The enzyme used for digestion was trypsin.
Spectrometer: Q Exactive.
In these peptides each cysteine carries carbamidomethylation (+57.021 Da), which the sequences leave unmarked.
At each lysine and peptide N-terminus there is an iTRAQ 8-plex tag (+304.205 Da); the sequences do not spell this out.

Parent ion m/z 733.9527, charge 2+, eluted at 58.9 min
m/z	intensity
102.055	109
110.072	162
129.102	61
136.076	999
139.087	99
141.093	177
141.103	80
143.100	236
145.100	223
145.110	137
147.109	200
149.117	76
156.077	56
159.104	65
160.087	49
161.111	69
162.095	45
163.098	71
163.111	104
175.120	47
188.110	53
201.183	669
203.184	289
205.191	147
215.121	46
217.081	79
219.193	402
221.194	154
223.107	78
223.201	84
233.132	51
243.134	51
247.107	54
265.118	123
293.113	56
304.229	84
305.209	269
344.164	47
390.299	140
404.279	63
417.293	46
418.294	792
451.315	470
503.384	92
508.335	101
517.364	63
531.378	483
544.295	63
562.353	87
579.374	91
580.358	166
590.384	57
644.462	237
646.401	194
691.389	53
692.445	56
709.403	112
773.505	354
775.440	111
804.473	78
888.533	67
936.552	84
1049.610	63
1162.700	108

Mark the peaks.
y1 (451.315); y2 (508.335); y3 (579.374); y7 (1049.610); b1 (418.294); b2 (531.378); b3 (646.401); b4 (775.440); b5 (888.533); y3-NH3 (562.353); y5-NH3 (804.473); a1 (390.299); a2 (503.384); imm E (102.055); intact tag (305.209)

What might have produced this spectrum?
* LLDELAGK, probability 0.95

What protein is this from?
Laminin subunit beta-1 (LAMB1, P07942), residues 1377 to 1384.

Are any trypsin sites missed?
Zero.

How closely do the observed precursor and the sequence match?
Computed m/z 733.9556, giving -3.9 ppm error.

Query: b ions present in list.
b1, b2, b3, b4 and b5.